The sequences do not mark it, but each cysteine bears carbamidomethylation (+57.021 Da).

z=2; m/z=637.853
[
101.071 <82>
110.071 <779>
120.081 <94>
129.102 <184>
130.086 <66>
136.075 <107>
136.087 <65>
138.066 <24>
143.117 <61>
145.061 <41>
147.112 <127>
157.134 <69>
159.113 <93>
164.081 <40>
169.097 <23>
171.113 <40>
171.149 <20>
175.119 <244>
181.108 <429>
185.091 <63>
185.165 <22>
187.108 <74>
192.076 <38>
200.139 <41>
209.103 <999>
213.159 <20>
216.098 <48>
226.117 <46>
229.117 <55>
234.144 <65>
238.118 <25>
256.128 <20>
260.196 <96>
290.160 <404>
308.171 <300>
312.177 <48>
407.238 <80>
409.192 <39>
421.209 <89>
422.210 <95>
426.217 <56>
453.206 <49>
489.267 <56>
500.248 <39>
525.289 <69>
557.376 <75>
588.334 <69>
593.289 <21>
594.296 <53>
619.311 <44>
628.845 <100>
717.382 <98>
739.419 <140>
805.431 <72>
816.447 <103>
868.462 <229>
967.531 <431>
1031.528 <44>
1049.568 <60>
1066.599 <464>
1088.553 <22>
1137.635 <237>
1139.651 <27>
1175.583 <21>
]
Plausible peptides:
1) HAVVETLVNHR [0.99]
Species: Homo sapiens
Precursor neutral mass: 1273.691 Da
Peak identities: 110.071 = H immonium; 143.117 = int(AV-CO); 171.113 = int(AV); 175.119 = y(1); 181.108 = a(2); 185.165 = int(LV-CO); 209.103 = b(2); 213.159 = int(LV); 229.117 = int(VE); 290.160 = b(3)-H2O; 308.171 = b(3); 312.177 = y(2); 407.238 = b(4); 409.192 = y(3)-NH3; 426.217 = y(3); 525.289 = y(4); 628.845 = prec-H2O++; 739.419 = y(6); 868.462 = y(7); 967.531 = y(8); 1049.568 = y(9)-NH3; 1066.599 = y(9); 1137.635 = y(10)

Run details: Sampled organism(s): Homo sapiens. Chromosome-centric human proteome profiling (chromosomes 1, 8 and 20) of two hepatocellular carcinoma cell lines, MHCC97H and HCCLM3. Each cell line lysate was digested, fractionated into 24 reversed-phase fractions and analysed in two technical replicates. Conditions of this sample: run type: fraction series; strain: MHCC97H; material: cells; health: hepatocellular carcinoma; method: Q Exactive, data-dependent LC-MS/MS. Fragmentation mode: HCD.